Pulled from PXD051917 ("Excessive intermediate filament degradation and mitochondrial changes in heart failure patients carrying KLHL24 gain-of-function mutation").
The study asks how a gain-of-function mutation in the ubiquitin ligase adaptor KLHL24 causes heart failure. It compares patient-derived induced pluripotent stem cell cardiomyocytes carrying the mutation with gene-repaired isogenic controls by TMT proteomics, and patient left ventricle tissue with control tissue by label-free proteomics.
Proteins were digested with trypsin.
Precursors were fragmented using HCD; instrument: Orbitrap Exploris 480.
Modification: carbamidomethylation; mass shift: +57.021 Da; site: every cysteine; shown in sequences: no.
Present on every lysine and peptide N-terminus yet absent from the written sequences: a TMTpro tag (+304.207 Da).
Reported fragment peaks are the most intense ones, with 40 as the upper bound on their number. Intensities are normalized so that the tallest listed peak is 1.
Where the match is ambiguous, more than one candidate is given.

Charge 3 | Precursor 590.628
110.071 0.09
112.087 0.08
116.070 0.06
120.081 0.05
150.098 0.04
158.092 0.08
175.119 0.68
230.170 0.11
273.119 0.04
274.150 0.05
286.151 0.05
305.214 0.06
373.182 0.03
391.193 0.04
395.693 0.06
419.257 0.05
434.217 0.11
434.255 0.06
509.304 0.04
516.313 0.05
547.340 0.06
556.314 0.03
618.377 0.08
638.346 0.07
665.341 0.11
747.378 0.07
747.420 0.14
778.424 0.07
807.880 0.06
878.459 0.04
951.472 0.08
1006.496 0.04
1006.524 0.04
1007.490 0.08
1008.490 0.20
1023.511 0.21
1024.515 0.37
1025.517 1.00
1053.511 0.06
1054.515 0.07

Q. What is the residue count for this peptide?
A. Peptide length = 12 residues.

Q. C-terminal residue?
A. R (arginine).

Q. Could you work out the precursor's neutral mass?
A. Neutral mass: 1768.862 Da; formula: (m/z − 1.00728) × 3.

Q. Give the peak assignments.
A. 112.087 is R-17 immonium, 120.081 is F immonium, 158.092 is y1-17, 175.119 is y1, 273.119 is y2-17, 274.150 is y4(2+), 305.214 is tag ion, 373.182 is y3-18, 391.193 is y3, 395.693 is y6(2+), 509.304 is b2, 638.346 is b3

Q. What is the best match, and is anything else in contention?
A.
1. FGEINDQDRTDR (very strong, 99%)
Another precursor seems to contribute: ELAEMQR (2+, m/z 590.82): 434.217 is y3, 547.340 is b2, 618.377 is b3, 747.378 is y6, 747.420 is b4, 878.459 is b5, 1006.524 is b6